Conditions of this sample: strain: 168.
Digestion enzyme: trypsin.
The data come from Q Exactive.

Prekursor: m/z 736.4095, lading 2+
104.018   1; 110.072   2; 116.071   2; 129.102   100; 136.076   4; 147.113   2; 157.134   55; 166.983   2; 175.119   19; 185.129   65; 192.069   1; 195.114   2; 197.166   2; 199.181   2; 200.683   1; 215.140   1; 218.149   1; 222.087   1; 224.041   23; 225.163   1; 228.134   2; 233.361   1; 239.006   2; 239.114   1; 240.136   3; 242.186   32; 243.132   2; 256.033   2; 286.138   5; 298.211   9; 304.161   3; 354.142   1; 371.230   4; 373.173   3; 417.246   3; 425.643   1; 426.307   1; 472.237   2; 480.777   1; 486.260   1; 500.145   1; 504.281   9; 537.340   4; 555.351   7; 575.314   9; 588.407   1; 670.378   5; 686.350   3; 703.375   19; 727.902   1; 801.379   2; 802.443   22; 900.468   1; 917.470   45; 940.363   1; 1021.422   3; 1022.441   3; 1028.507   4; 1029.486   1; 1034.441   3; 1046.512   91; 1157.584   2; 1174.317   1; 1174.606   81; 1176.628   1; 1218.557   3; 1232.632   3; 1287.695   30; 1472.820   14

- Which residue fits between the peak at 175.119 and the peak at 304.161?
  The difference is 129.042, which corresponds to glutamate (E), residue mass 129.043.

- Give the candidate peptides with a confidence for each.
    AIIKEDVQASLER, probability 0.99

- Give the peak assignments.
  y1 (175.119) | y2 (304.161) | y3 (417.246) | y4 (504.281) | y5 (575.314) | y6 (703.375) | y7 (802.443) | y8 (917.470) | y9 (1046.512) | y10 (1174.606) | y11 (1287.695) | b2 (185.129) | b3 (298.211) | b4 (426.307) | b5 (555.351) | b6 (670.378) | y6-NH3 (686.350) | y9-H2O (1028.507) | y9-NH3 (1029.486) | y10-NH3 (1157.584) | b5-H2O (537.340) | a2 (157.134) | p-NH3²⁺ (727.902) | internal LE-CO (215.140) | internal VQ (228.134) | internal IK (242.186) | internal LE (243.132) | internal IKE (371.230) | internal KED (373.173) | internal KEDV (472.237) | internal IKED (486.260)

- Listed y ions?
  y1, y2, y3, y4, y5, y6, y7, y8, y9, y10 and y11.

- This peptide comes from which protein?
  Uncharacterized protein YojF (yojF, O31858), residues 3 to 15.

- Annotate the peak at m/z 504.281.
  m/z 504.281 corresponds to y4, i.e. the last 4 residues (SLER), charge 1+.